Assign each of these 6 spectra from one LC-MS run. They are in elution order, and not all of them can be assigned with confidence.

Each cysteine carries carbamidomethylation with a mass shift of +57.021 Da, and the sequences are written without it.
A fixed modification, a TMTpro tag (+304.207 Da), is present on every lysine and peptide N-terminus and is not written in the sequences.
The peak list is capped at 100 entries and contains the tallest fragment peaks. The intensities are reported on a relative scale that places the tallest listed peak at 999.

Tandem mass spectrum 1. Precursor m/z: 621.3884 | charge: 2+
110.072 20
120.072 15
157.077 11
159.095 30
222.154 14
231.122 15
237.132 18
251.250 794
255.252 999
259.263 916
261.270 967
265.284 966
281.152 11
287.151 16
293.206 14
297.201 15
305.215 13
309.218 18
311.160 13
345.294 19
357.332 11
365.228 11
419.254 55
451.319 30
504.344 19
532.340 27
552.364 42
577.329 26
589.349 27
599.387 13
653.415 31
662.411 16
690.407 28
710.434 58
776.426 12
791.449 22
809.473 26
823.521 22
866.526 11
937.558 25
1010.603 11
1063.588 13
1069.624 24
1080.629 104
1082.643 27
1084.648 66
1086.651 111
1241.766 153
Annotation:
451.32,y1
552.36,y2
653.42,y3
710.43,y4
532.34,b3
690.41,b5
791.45,b6
504.34,a3
662.41,a5
1241.77,precursor
305.22,whole tag
Top candidate: GAVGTTK
Chance of being right: 90%
Monoisotopic mass: 1240.7636 Da
Precursor mass error: -1.1 ppm
Bonds covered: 4 of 6
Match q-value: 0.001

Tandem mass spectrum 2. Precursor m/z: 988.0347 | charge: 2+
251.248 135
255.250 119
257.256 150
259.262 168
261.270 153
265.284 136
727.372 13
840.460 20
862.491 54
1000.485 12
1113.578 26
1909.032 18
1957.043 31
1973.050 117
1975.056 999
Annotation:
862.49,y5
727.37,b3
840.46,b4
1000.49,b5
1113.58,b6
1975.06,precursor
Top candidate: QMYLCLPQGEK
Chance of being right: 90%
Monoisotopic mass: 1974.0564 Da
Precursor mass error: -0.8 ppm
Bonds covered: 4 of 10
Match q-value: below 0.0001

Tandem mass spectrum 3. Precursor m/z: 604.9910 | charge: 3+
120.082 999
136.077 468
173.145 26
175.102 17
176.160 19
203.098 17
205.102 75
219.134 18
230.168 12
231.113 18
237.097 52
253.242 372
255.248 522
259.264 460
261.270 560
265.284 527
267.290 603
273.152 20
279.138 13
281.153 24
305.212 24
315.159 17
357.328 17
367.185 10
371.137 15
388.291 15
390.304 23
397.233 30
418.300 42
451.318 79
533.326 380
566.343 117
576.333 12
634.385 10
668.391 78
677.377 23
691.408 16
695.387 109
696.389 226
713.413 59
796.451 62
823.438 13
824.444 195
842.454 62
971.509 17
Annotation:
451.32,y1
566.34,y2
695.39,y3
842.45,y4
418.30,b1
533.33,b2
696.39,b3
824.44,b4
971.51,b5
677.38,y3-H2O
390.30,a1
668.39,a3
796.45,a4
120.08,Imm-F
136.08,Imm-Y
305.21,whole tag
Top candidate: IDYQFFEDK
Chance of being right: 99%
Monoisotopic mass: 1811.9591 Da
Precursor mass error: -4.4 ppm
Bonds covered: 8 of 8
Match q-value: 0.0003

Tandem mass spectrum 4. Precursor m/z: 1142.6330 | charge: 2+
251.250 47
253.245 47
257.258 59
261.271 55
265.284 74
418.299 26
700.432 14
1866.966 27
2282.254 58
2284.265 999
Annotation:
1866.97,y19
418.30,b1
700.43,b4
2284.27,precursor
Top candidate: LPGQPDAPGTVFVLGGEGLR
Chance of being right: 60%
Also possible: another sequence or form, probability 40%

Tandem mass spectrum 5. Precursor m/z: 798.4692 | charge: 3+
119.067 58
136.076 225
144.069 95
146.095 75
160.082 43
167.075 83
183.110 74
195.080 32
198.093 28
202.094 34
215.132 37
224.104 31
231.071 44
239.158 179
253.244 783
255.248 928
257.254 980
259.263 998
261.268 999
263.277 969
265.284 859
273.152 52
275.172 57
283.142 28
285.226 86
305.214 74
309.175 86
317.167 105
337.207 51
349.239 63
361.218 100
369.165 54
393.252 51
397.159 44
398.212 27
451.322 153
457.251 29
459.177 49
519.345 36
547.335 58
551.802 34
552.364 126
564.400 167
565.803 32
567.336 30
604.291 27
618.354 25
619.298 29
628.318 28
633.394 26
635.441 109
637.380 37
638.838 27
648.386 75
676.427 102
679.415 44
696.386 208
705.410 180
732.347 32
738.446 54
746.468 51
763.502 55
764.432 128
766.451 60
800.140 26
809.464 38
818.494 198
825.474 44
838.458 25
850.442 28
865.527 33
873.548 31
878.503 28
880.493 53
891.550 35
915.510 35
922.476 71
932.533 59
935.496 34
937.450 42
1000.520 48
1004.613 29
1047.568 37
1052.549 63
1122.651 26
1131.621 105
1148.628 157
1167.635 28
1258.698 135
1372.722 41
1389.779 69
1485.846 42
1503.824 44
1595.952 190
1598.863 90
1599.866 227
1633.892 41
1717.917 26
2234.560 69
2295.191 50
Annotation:
451.32,y1
564.40,y2
635.44,y3
763.50,y4
891.55,y5
547.34,b2
648.39,b3
705.41,b4
818.49,b5
932.53,b6
1047.57,b7
1148.63,b8
1389.78,b10
746.47,y4-NH3
915.51,b6-NH3
1372.72,b10-NH3
519.35,a2
305.21,whole tag
Top candidate: EITGINDTQILQQALK
Chance of being right: 90%
Monoisotopic mass: 2392.3823 Da
Precursor mass error: +1.5 ppm
Bonds covered: 13 of 15
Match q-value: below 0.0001

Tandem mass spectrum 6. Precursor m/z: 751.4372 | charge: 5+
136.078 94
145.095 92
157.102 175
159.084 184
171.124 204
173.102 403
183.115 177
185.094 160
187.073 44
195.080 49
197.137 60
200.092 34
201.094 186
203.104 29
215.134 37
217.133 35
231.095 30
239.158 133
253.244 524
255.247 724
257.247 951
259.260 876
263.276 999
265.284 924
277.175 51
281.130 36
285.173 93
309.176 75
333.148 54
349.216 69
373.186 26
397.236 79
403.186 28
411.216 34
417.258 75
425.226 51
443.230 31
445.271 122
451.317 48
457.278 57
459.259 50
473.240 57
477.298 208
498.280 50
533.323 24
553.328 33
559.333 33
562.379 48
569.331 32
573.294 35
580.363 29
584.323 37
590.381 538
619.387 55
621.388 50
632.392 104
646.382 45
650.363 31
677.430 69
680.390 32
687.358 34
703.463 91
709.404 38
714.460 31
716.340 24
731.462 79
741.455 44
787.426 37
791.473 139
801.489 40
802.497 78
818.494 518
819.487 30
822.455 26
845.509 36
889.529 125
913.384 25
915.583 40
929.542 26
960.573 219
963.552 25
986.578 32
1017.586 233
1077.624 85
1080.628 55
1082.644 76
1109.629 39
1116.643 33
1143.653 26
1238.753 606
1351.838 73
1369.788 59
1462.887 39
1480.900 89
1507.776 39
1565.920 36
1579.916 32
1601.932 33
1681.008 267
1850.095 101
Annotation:
451.32,y1
580.36,y2
709.40,y3
1238.75,y5
1351.84,y6
1480.90,y7
791.47,y8²⁺
1681.01,y9
477.30,b2
590.38,b3
703.46,b4
818.49,b5
889.53,b6
960.57,b7
1017.59,b8
1116.64,b9
1601.93,b14
1462.89,y7-H2O
1369.79,b12-H2O
562.38,a3
Top candidate: TALLDAAGVASLLTTAEAVVTEIPKEEK
Chance of being right: 99%
Monoisotopic mass: 3752.1645 Da
Precursor mass error: -3.9 ppm
Bonds covered: 17 of 27
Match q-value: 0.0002

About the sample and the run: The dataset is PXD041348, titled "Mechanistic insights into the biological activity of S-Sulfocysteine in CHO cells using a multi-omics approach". Taxonomy: Cricetulus griseus. Sample details: run type: fraction series; strain: CHO-K1 GS; material: cells; extract: tryptic peptides, high pH reversed-phase fraction; fraction: fraction 3. Digest: trypsin. Acquisition was done on timsTOF Pro.